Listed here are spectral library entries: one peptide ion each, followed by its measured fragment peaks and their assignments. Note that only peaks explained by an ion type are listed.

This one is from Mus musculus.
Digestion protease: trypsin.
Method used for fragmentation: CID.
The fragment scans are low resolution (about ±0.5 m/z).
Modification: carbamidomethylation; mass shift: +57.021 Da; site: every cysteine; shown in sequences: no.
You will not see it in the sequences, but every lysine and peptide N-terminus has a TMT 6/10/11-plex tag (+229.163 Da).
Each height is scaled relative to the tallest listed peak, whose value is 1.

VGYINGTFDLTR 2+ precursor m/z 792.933
329.2;0.12 b1
386.2;0.07 b2
389.2;0.51 y3
521.1;0.08 a3
549.2;0.21 b3
662.2;0.18 b4
776.2;0.22 b5
784.1;0.59 precursor-18^2+
809.1;0.09 y7
923.1;0.23 y8
934.2;0.08 b7
1036.4;0.20 y9
1196.6;1.00 b9
1199.2;0.06 y10
1256.4;0.45 y11
1257.4;0.13 y11 isotope
1309.4;0.06 b10
1410.4;0.10 b11
1411.5;0.07 b11 isotope
Confidence in the match: very high, 99%

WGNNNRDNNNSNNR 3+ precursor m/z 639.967
416.1;0.02 b1
486.2;0.03 b6^2+
604.0;0.03 y5
609.2;0.06 y10^2+
634.2;1.00 precursor-18^3+
657.8;0.08 b9^2+
666.2;0.03 y11^2+
714.7;0.08 b10^2+
718.1;0.03 y6
751.8;0.11 y13^2+
815.2;0.13 b5 or b12^2+
832.2;0.10 y7
872.3;0.17 b13^2+
947.1;0.03 y8
Confidence in the match: very high, 99%

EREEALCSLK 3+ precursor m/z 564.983
376.2;1.00 y1
387.1;0.71 b4^2+
422.8;0.29 b5^2+
479.1;0.49 b6^2+
489.2;0.58 y2
576.2;0.96 y3
602.7;0.43 b8^2+
668.1;0.38 y9^2+
736.1;0.69 y4
Confidence in the match: very high, 99%

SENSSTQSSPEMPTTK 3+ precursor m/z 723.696
338.3;0.15 y4^2+
358.2;0.08 y1-18
376.3;0.09 y1
403.8;0.06 y5^2+
477.3;0.07 y2
482.3;0.06 b7^2+
517.1;1.00 y7^2+ or b8-18^2+
526.1;0.07 b8^2+
551.4;0.13 y8-18^2+
560.5;0.62 y8^2+
569.4;0.08 b9^2+
604.1;0.09 y9^2+
675.4;0.94 y4
676.4;0.22 y4 isotope
682.8;0.49 b11^2+
717.9;0.06 precursor-18^3+
738.7;0.06 b12-18^2+
748.2;0.73 b12^2+
806.3;0.06 y5
888.5;0.07 b15-18^2+
897.7;0.06 b15^2+
963.3;0.08 b7
1032.5;0.31 y7
1033.5;0.18 y7 isotope
1137.4;0.40 b9
1138.6;0.29 b9 isotope
1494.7;0.07 b12
Confidence in the match: very high, 99%